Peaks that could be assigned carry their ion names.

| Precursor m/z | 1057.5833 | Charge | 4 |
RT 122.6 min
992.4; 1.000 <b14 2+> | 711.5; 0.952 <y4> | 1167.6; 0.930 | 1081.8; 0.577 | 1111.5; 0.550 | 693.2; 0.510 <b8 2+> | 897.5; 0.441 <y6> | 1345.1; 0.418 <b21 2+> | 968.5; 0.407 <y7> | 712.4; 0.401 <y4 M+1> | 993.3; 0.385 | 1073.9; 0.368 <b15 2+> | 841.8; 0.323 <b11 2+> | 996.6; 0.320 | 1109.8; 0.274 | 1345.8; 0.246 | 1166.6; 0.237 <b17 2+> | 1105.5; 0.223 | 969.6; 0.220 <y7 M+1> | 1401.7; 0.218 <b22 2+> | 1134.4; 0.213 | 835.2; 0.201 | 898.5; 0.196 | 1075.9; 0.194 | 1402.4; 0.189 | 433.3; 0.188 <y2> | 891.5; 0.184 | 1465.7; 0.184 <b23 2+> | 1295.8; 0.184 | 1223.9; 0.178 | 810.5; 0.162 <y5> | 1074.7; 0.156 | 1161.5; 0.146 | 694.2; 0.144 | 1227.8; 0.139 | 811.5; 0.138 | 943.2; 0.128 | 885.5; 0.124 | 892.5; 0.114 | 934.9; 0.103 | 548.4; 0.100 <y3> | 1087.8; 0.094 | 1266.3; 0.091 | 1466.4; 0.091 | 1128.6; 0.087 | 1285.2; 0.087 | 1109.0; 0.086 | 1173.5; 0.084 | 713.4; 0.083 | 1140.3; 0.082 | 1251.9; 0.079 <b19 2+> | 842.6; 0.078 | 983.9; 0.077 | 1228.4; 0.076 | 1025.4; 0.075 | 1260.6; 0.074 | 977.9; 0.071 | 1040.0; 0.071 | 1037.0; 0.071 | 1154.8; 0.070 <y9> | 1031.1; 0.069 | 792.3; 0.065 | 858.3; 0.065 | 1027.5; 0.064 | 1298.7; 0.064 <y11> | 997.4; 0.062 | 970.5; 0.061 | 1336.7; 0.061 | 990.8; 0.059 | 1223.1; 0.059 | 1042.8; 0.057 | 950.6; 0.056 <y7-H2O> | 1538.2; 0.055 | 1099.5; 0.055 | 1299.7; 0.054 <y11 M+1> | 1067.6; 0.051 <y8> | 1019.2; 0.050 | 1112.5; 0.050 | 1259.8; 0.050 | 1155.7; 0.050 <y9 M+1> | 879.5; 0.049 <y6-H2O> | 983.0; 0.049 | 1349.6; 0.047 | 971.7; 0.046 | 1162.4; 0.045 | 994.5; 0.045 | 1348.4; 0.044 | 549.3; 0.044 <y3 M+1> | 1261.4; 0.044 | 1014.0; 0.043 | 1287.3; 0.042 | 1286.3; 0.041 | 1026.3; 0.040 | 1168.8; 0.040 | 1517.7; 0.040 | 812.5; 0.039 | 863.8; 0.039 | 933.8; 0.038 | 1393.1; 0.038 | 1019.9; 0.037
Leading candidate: (tmt)-IQNILSEK(tmt)PTVTTVYANNGSVLQGSSVASVYDGK(tmt) - 99%
Modified residues: a TMT 6/10/11-plex tag on the N-terminus, a TMT 6/10/11-plex tag on K8 and a TMT 6/10/11-plex tag on K34
Elemental formula: C178[13C]12H311N44[15N]3O60
Mass error: -0.0 ppm
Backbone bonds with an ion: 17 of 33
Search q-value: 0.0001
Protein match: Serum paraoxonase/arylesterase 2 (PON2, Q15165)
Residues: 306-339
Organism: Homo sapiens
Observed mass: 4226.304 Da
Stretches of unproven order: I1-K8, P9-V11, T12-V14, A16-N17, N18-G19, S20-V21, G24-S25, G33-K34

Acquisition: Organism(s): Homo sapiens. Protease used: trypsin. Mass spectrometer Orbitrap Fusion Lumos, fragmentation CID. Fragment tolerance: 0.5 m/z.